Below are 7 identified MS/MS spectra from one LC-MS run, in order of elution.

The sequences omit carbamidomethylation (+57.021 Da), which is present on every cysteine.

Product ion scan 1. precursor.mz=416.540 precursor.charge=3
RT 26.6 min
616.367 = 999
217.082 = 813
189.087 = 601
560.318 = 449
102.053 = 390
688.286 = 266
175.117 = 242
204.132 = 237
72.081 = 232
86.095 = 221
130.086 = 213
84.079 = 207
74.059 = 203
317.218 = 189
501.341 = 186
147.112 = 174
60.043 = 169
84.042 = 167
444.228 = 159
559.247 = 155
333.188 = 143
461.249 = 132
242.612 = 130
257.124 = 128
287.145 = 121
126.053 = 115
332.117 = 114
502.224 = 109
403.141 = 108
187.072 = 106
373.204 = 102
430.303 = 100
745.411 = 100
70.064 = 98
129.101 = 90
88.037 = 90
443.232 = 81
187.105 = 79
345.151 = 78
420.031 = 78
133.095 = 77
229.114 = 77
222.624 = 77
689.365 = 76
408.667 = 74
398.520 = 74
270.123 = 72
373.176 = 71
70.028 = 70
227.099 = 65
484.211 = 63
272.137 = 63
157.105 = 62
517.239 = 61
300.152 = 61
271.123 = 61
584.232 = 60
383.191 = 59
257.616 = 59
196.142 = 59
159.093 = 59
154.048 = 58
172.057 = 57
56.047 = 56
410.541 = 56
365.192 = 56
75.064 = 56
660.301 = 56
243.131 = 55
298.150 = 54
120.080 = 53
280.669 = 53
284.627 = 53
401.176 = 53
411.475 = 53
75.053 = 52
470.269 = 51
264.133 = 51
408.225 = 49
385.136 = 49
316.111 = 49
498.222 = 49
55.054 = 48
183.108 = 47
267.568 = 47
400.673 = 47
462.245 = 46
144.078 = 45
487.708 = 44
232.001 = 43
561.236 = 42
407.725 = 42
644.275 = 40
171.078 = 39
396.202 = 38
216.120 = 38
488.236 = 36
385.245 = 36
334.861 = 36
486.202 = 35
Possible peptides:
1. DRETGEVQWK, 99%
Calculated monoisotopic mass: 1246.5942 Da
Intensity explained: 26%
Assigned peaks:
560.318 → y4
688.286 → b6
72.081 → imm. V
130.086 → y1-NH3
74.059 → y1²⁺
147.112 → y1
444.228 → y3-NH3
559.247 → b5
333.188 → y2
461.249 → y3
242.612 → b4-H2O²⁺
502.224 → b4
129.101 → y1-H2O
689.365 → y5
373.176 → a3
484.211 → b4-H2O
272.137 → b2
271.123 → b5-H2O²⁺
159.093 → imm. W
410.541 → parent-H2O³⁺
280.669 → y4²⁺
401.176 → b3
Likely co-fragmented peptide: SEDAILGK/2 at m/z 416.72, with y2 204.132, b2 217.082, y3 317.218, b4 403.141, y4 430.303, y5 501.341, y6 616.367, y7 745.411

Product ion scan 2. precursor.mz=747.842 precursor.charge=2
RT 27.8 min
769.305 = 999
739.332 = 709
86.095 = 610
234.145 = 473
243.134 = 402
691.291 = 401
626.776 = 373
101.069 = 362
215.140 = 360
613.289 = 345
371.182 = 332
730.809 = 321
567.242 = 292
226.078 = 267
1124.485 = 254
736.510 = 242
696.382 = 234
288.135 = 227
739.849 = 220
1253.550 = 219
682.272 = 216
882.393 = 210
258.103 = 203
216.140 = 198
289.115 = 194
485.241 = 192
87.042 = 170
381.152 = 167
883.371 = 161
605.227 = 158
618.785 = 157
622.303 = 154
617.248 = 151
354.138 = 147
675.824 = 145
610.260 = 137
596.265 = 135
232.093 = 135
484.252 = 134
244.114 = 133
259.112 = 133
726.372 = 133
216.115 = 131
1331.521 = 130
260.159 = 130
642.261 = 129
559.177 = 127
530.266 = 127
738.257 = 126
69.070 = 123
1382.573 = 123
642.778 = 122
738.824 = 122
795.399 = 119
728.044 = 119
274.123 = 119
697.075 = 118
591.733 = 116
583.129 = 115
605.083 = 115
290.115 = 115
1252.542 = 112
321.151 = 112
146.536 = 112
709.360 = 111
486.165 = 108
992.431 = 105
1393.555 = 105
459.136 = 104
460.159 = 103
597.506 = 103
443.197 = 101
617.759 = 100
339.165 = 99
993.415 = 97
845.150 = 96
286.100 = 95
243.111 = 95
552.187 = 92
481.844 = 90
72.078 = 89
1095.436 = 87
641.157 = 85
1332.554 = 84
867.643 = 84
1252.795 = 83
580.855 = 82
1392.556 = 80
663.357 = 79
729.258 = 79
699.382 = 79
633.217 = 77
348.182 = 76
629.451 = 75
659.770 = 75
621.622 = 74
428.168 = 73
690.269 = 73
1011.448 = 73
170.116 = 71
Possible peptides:
1. IEQNQLSDSDMSK, 99%
Calculated monoisotopic mass: 1493.6668 Da
Intensity explained: 44%
Assigned peaks:
769.305 → y7
739.332 → parent-NH3²⁺
86.095 → imm. L/I
234.145 → y2
243.134 → b2
691.291 → y12²⁺
626.776 → y11²⁺
101.069 → imm. Q
215.140 → a2
613.289 → b5
567.242 → y5
1124.485 → y10
682.272 → y6
882.393 → y8
485.241 → b4
596.265 → b5-NH3
484.252 → QNQL internal
726.372 → b6
1331.521 → b12-NH3
738.824 → parent-H2O²⁺
795.399 → b7-H2O
1252.542 → y11
709.360 → b6-NH3
992.431 → y9-H2O
993.415 → y9-NH3
243.111 → QN internal

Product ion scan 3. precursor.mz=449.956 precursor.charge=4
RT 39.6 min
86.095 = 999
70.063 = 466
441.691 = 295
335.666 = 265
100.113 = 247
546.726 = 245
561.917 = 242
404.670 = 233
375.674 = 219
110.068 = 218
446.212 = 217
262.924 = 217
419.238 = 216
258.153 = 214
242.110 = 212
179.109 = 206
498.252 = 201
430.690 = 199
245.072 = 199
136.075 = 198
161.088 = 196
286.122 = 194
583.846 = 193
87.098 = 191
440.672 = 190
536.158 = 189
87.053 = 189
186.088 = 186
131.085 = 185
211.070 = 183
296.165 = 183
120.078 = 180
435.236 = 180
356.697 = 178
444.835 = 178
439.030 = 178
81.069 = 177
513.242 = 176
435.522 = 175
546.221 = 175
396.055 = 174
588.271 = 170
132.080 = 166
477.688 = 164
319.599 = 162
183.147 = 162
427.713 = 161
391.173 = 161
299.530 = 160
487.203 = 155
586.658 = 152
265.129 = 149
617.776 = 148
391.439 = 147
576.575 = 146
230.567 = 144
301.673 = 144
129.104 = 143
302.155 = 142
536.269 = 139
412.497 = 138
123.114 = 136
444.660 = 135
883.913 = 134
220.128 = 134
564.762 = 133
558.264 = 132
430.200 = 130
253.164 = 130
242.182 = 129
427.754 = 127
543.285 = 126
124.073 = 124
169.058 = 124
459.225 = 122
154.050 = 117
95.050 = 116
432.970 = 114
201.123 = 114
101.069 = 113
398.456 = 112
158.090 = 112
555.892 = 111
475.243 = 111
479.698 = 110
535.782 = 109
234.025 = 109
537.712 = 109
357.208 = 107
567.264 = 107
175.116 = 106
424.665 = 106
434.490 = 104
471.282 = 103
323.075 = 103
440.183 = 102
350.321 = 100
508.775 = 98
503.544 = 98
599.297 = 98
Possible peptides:
1. LKDWYDEEDQYHR, 95%
Calculated monoisotopic mass: 1795.7802 Da
Intensity explained: 20%
Assigned peaks:
86.095 → imm. L/I
561.917 → y12³⁺
110.068 → imm. H
179.109 → b3²⁺
136.075 → imm. Y
87.098 → imm. L/I M+1
546.221 → y8²⁺
302.155 → y4²⁺
242.182 → b2
543.285 → b4
101.069 → imm. Q
158.090 → y1-NH3
475.243 → y3
479.698 → y7-H2O²⁺
537.712 → y8-NH3²⁺
357.208 → b3
175.116 → y1

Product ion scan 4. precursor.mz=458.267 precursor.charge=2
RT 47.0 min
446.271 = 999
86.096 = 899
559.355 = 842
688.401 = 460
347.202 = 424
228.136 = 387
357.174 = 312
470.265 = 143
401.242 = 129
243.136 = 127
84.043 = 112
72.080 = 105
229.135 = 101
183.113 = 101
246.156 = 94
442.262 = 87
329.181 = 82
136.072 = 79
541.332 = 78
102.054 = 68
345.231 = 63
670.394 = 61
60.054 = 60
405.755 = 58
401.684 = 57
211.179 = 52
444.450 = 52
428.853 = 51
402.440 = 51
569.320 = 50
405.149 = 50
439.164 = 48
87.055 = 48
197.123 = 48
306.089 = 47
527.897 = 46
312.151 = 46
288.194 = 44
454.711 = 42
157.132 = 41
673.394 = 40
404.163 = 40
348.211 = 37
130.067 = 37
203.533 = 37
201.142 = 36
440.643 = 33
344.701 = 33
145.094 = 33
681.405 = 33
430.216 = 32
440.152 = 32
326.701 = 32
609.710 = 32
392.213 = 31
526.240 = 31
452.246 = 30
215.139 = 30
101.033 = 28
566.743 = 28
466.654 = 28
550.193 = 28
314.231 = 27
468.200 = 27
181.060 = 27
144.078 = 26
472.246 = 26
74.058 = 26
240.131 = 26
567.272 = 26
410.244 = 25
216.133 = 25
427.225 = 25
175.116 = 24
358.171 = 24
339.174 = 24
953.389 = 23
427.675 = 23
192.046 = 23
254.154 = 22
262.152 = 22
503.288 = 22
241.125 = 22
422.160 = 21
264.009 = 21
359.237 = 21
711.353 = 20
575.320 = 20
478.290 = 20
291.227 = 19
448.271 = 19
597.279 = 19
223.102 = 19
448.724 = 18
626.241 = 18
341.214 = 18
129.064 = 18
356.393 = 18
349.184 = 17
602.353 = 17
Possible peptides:
1. GGLELVTAR, 99%
Calculated monoisotopic mass: 914.5185 Da
Intensity explained: 67%
Assigned peaks:
446.271 → y4
86.096 → imm. L/I
559.355 → y5
688.401 → y6
347.202 → y3
228.136 → b3
357.174 → b4
470.265 → b5
401.242 → y7²⁺
84.043 → imm. E-H2O
72.080 → imm. V
246.156 → y2
442.262 → a5
329.181 → a4
541.332 → a6
102.054 → imm. E
670.394 → y6-H2O
569.320 → b6
87.055 → a2
344.701 → y6²⁺
452.246 → b5-H2O
175.116 → y1

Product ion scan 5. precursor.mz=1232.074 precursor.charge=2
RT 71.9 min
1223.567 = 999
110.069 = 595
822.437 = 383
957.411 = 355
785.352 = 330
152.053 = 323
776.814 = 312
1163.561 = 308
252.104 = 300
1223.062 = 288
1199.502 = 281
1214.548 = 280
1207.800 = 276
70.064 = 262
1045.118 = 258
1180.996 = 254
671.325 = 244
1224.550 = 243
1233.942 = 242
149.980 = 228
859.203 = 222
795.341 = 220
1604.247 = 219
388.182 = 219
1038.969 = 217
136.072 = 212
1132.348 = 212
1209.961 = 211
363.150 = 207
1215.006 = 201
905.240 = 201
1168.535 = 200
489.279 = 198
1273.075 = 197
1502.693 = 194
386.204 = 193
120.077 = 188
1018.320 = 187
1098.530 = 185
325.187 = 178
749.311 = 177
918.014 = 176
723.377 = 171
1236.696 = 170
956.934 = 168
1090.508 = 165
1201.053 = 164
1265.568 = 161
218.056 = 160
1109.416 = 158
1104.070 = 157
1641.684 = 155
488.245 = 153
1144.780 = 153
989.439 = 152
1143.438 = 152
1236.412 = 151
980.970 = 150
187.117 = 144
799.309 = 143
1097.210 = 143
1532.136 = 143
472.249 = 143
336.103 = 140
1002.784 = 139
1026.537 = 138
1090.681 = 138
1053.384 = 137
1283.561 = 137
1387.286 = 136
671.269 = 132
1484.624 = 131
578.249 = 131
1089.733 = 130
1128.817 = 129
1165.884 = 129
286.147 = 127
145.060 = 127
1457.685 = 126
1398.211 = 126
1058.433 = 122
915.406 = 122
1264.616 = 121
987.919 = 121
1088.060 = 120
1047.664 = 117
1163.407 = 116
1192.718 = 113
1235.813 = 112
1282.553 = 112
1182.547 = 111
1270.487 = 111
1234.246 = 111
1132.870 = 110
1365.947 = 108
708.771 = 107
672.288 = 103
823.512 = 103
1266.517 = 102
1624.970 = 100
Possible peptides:
1. EGVTFHNGDELTPEDVAYSINR, 90%
Calculated monoisotopic mass: 2462.1350 Da
Intensity explained: 27%
Assigned peaks:
1223.567 → parent-NH3²⁺
110.069 → imm. H
822.437 → y7
957.411 → b9
785.352 → b7
1163.561 → y10
1223.062 → parent-H2O²⁺
70.064 → imm. P
671.325 → b6
1038.969 → y18²⁺
489.279 → y4
723.377 → y6
956.934 → y17-NH3²⁺
1641.684 → b15
472.249 → y4-NH3
1283.561 → b12-NH3
1264.616 → y11
1282.553 → b12-H2O

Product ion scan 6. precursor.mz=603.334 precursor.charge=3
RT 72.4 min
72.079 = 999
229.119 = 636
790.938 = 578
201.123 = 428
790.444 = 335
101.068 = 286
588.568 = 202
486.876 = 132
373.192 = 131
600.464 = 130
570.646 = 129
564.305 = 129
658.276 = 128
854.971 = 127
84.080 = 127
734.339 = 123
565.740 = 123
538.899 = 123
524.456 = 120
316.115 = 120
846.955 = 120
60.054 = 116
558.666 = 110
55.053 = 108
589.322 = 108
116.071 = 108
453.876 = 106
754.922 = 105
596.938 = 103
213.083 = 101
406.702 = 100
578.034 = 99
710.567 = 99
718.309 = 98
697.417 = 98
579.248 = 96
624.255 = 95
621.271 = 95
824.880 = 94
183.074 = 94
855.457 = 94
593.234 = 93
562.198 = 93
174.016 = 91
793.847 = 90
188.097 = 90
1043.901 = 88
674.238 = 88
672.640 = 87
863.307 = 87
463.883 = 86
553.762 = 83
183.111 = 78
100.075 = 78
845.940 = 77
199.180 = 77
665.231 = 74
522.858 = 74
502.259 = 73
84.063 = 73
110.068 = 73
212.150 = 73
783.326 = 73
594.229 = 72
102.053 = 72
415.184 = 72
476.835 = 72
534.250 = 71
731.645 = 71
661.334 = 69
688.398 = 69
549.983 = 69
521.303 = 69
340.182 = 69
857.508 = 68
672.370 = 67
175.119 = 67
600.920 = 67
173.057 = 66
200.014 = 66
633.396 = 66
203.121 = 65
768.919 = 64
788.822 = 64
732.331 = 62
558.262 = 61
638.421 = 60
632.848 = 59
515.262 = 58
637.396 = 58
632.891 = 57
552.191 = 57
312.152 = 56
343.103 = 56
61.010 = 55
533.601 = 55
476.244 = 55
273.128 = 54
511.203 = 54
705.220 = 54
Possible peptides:
1. VEADELTYHLHIVIR, 90%
Calculated monoisotopic mass: 1806.9628 Da
Intensity explained: 29%
Assigned peaks:
72.079 → imm. V
229.119 → b2
201.123 → a2
790.444 → y13²⁺
854.971 → y14²⁺
316.115 → EAD internal
754.922 → y12²⁺
697.417 → y11²⁺
845.940 → y14-H2O²⁺
110.068 → imm. H
415.184 → b4
688.398 → y11-H2O²⁺
175.119 → y1
633.396 → y10²⁺ M+1
632.891 → y10²⁺

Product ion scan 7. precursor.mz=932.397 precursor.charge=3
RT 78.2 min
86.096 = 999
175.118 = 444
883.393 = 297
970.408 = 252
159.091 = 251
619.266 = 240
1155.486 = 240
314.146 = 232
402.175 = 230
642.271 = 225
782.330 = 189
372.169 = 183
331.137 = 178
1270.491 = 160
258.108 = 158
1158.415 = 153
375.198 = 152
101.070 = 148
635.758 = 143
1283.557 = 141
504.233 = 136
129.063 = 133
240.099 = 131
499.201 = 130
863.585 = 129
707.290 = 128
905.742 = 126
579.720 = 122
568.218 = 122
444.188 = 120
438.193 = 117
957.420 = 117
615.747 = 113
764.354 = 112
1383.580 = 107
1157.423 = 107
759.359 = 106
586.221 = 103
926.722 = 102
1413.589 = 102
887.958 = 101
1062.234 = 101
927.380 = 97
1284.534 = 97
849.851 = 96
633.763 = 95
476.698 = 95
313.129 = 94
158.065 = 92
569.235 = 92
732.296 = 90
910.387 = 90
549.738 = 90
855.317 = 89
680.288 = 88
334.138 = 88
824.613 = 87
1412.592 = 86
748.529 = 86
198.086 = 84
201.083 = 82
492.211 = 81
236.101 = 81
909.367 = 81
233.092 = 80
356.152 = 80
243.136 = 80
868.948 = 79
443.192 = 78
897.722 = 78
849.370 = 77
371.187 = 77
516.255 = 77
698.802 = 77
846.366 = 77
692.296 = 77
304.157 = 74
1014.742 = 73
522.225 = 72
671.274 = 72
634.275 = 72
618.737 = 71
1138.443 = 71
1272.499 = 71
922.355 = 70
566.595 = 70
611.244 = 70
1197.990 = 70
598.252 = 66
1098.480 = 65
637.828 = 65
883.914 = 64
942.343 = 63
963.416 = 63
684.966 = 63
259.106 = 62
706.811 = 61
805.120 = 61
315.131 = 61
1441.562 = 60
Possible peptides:
1. SGWANSEYM[Oxidation]DLIEQGQSTYDEAER, 99%
Calculated monoisotopic mass: 2794.1664 Da
Intensity explained: 53%
Assigned peaks:
86.096 → imm. L/I
175.118 → y1
883.393 → y7
970.408 → y8
159.091 → imm. W
619.266 → y5
1155.486 → y10
314.146 → QGQ internal
402.175 → b4
642.271 → y11²⁺
782.330 → y6
331.137 → b3
1270.491 → b11
258.108 → EQ internal
375.198 → y3
101.070 → imm. Q
1283.557 → y11
504.233 → y4
240.099 → EQ-H2O internal
499.201 → b5-NH3
1383.580 → b12
1157.423 → b10
586.221 → b6-NH3
926.722 → parent-NH3³⁺
1413.589 → y12 M+1
633.763 → y11-NH3²⁺
476.698 → y8-H2O²⁺
313.129 → b3-H2O
569.235 → y10-H2O²⁺
732.296 → b7
549.738 → y9²⁺
1412.592 → y12
304.157 → y2
1138.443 → y10-NH3
1098.480 → y9
706.811 → y12²⁺
315.131 → EQG internal

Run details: Source organism: Haloferax mediterranei ATCC 33500. Recorded for this sample: strain: R-4 (ATCC 33500); material: membrane fraction (detergent micelles); genotype: wild type; treatment: anaerobic with 50 mM nitrate (denitrifying); time: 6 days anaerobic incubation; medium: 20% salt water with 0.5% yeast extract; extract: Triton X-100 solubilised membrane proteins; method: reversed-phase peptide LC, positive ESI QTOF, Auto MS/MS. Digestion enzyme: trypsin. Ion dissociation was performed by CID.